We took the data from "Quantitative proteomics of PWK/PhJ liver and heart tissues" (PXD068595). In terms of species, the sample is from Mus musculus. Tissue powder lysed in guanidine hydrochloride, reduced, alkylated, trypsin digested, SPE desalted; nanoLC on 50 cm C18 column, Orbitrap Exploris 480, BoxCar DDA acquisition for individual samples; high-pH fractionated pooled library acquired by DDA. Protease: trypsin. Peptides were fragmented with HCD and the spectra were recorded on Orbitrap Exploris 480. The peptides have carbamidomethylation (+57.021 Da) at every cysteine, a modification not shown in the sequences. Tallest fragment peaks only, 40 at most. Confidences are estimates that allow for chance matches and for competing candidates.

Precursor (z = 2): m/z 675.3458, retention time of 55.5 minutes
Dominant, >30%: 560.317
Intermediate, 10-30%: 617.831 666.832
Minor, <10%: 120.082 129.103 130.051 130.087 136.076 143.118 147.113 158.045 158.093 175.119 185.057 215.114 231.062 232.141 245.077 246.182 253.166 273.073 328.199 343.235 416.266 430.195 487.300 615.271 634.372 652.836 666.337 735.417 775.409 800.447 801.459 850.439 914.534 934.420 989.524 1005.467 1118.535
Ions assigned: 175.12 -> y1, 232.14 -> y2, 416.27 -> y4, 487.30 -> y5, 634.37 -> y6, 735.42 -> y7, 850.44 -> y8, 560.32 -> y10^2+, 617.83 -> y11^2+, 231.06 -> b2, 615.27 -> b5, 934.42 -> b8, 1005.47 -> b9, 1118.54 -> b10, 158.09 -> y1-17, 215.11 -> y2-17, 328.20 -> y3-17, 989.52 -> y9-17, 666.34 -> prec-18^2+, 666.83 -> prec-17^2+, 120.08 -> imm(F)
ID: N(deam)DLRDTFAALGR
Conf.: 99%
Error: +2.6 ppm | Intensity explained: 79% | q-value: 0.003 | From protein: Myosin regulatory light chain 2, ventricular/cardiac muscle isoform (Myl2, P51667) | Residues the ladder does not order: L3-R4